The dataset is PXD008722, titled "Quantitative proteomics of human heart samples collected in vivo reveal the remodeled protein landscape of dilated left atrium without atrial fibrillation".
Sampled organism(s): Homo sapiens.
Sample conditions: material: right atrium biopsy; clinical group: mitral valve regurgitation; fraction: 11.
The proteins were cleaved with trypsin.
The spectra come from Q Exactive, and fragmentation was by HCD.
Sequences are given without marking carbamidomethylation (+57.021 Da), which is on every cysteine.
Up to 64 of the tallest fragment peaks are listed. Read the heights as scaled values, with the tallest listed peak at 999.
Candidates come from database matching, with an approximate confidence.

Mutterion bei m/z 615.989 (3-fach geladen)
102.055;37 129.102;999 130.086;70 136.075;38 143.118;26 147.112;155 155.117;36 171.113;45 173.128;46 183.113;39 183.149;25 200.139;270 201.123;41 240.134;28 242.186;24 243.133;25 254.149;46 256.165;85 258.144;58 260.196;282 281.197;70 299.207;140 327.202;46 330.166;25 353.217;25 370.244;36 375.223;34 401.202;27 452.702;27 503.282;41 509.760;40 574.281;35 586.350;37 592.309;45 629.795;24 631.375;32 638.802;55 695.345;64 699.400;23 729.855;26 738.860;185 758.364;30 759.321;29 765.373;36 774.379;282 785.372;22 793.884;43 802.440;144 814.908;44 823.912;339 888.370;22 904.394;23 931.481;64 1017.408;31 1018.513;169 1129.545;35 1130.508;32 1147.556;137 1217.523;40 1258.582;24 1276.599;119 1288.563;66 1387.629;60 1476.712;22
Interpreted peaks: 147.112: y1 +K, 260.196: y2 +L, 375.223: y3 +D, 503.282: y4 +Q, 631.375: y5 +K, 802.440: y7 +GN, 931.481: y8 +E, 1018.513: y9 +S, 509.760: y9^2, 1147.556: y10 +E, 574.281: y10^2, 1276.599: y11 +E, 638.802: y11^2, 695.345: y12^2 +L, 1476.712: y13 +S, 738.860: y13^2, 774.379: y14^2 +A, 823.912: y15^2 +V, 592.309: y16^3 +K, 200.139: b2 +AK, 299.207: b3 +V, 370.244: b4 +A, 699.400: b7 +SLE, 793.884: b15^2, 129.102: y1-18, 130.086: y1-17, 242.186: y2-18, 1129.545: y10-18, 1258.582: y11-18, 629.795: y11-18^2, 729.855: y13-18^2, 765.373: y14-18^2, 814.908: y15-18^2, 183.113: b2-17, 281.197: b3-18, 353.217: b4-17, 785.372: b15-17^2, 143.118: internal VA-28, 171.113: internal VA, 173.128: internal SL-28, 201.123: internal SL, 240.134: internal VAS-18, 243.133: internal LE, 258.144: internal VAS, 330.166: internal SLE, 401.202: internal ASLE, 102.055: imm. E
Likeliest peptide: AKVASLEESEGNKQDLK, probability 0.99
Mods: none
Chemical formula: C77H132N22O30
Calculated mass: 1844.9480 Da
Bond coverage: 15 of 16
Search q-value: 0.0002
Protein match: Cytoskeleton-associated protein 4 (CKAP4, Q07065)
Position in protein: 271-287
Protein's organism: Homo sapiens
Residues whose order the peaks leave open: G11-N12